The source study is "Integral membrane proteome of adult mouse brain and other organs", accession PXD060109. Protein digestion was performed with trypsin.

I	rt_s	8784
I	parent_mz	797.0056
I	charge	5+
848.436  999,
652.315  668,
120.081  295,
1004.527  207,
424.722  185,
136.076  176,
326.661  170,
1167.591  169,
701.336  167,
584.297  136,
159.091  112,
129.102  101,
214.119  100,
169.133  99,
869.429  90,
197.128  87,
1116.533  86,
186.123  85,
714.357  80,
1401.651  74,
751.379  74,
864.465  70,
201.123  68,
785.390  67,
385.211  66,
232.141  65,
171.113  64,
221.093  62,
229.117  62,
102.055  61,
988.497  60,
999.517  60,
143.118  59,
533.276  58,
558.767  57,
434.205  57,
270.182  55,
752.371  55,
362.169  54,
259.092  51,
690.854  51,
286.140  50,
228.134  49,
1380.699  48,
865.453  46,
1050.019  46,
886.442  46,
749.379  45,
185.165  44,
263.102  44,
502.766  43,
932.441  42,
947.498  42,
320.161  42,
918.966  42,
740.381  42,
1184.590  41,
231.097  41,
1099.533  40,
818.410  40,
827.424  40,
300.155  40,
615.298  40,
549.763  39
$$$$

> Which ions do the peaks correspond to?
102.06 imm E | 120.08 imm F | 136.08 imm Y | 143.12 internal-VA-CO | 159.09 imm W | 169.13 internal-VP-CO | 171.11 internal-VA | 186.12 internal-KG | 197.13 internal-VP | 201.12 internal-EV-CO | 214.12 internal-NV | 221.09 internal-YG | 229.12 internal-EV | 231.10 internal-TE | 232.14 y2 | 259.09 internal-EE | 263.10 internal-DF | 270.18 internal-IVG | 286.14 internal-VAD | 300.16 internal-EVA | 320.16 internal-VYG | 326.66 y6++ | 362.17 internal-VDF | 385.21 internal-DIVG | 424.72 y8++ | 434.21 internal-NVYG | 502.77 y10++ | 549.76 b10-H2O++ | 558.77 b10++ | 584.30 y11++ | 652.32 y6 | 690.85 y13++ | 701.34 b13++ | 714.36 b6 | 740.38 y14++ | 751.38 y7 | 785.39 b7 | 848.44 y8 | 869.43 y16++ | 886.44 b8 | 918.97 y17++ | 947.50 y9 | 999.52 b19++ | 1004.53 y10 | 1050.02 y19++ | 1099.53 y20++ | 1116.53 b10 | 1167.59 y11 | 1184.59 y22++ | 1380.70 y13 | 1401.65 b13

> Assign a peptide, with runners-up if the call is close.
WKGENVATTEVADIVGLVDFVEEVNVYGVPVPGHEGR
ID confidence: firm, 99%
Lower-ranked matches: none